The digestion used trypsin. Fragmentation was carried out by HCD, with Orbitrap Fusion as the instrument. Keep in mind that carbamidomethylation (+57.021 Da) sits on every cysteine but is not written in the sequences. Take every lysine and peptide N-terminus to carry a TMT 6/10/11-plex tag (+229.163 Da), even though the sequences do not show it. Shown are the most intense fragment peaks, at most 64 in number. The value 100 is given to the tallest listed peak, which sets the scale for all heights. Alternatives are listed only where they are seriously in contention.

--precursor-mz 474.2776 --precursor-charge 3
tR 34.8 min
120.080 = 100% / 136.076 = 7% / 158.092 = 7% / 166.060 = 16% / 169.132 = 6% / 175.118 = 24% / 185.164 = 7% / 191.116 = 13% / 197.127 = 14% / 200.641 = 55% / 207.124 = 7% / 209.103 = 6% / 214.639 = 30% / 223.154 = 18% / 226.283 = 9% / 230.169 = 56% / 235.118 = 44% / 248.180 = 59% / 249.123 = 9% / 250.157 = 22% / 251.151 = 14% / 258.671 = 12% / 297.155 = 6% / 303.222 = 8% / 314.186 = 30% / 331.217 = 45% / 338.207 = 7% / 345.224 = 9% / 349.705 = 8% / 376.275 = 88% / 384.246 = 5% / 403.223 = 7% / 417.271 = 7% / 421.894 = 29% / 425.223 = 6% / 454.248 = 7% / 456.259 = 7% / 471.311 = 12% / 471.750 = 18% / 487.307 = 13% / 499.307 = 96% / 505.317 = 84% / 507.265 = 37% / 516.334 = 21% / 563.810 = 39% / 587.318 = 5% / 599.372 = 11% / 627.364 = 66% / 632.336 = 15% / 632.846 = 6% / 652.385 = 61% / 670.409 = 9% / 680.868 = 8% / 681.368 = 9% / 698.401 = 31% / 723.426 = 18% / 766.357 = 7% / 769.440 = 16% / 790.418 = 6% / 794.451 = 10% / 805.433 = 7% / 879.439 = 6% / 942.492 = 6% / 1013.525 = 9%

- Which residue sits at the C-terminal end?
  K (lysine).

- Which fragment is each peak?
  m/z 120.080: imm. F
m/z 230.169: tag ion
m/z 297.155: int PAQ
m/z 303.222: a1+
m/z 331.217: b1+
m/z 376.275: y1+
m/z 471.311: a3+
m/z 487.307: y2-H2O+
m/z 499.307: b3+
m/z 505.317: y2+
m/z 599.372: a4+
m/z 627.364: b4+
m/z 652.385: y3+
m/z 670.409: a5+
m/z 698.401: b5+
m/z 723.426: y4+
m/z 769.440: b6+

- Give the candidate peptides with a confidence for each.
  TPAQAAFEK
Confidence in the match: 99%

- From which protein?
  Protein FAM32A (FAM32A, Q9Y421), residues 59 to 67.

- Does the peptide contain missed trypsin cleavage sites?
  The peptide contains none.